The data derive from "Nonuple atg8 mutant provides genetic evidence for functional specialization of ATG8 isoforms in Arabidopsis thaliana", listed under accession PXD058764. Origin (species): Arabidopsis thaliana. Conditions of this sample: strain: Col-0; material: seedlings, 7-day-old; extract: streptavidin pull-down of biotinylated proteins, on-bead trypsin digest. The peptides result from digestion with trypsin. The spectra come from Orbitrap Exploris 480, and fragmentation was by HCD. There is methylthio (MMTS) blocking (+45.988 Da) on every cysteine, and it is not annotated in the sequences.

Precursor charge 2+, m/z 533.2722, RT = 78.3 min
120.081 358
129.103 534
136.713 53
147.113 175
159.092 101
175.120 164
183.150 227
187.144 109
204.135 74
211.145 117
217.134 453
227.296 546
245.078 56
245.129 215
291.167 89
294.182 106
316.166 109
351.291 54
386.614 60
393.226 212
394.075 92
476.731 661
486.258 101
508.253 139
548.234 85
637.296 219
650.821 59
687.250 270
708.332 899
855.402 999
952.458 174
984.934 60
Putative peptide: LPFAEDAFR (99%)
Chemical formula: C50H72N12O14
Theoretical neutral mass: 1064.5291 Da
Intensity explained: 66%
Bond coverage: 7 of 8
Stretches of unproven order: A7-F8
Annotation:
m/z 855.40: y(7)
m/z 708.33: y(6)
m/z 476.73: y(8)++
m/z 217.13: int PF-CO
m/z 120.08: imm. F
m/z 183.15: a(2)
m/z 637.30: y(5)
m/z 245.13: int PF
m/z 393.23: y(3)
m/z 952.46: y(8)
m/z 175.12: y(1)
m/z 508.25: y(4)
m/z 211.15: b(2)
m/z 316.17: int PFA
m/z 245.08: int ED